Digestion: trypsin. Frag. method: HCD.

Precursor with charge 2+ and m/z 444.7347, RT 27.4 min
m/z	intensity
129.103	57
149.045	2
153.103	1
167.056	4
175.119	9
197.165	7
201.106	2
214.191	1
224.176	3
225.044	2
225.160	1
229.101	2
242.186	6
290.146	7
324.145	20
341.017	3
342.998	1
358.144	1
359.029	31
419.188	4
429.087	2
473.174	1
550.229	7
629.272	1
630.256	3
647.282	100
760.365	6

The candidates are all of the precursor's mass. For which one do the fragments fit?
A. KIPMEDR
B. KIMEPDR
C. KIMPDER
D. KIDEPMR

Best fit: A
Matched b and y ion counts: 8 for A, 6 for B, 6 for C and 5 for D.

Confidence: 0.99
Identified fragments: {"y1 +R": 175.119, "y2 +D": 290.146, "y3 +E": 419.188, "y4 +M": 550.229, "y5 +P": 647.282, "y5^2": 324.145, "y6 +I": 760.365, "b2 +KI": 242.186, "y5-18": 629.272, "y5-17": 630.256, "b2-18": 224.176, "b2-17": 225.160, "a2": 214.191, "internal PM-28": 201.106, "internal PM": 229.101, "internal PME": 358.144, "internal PMED": 473.174}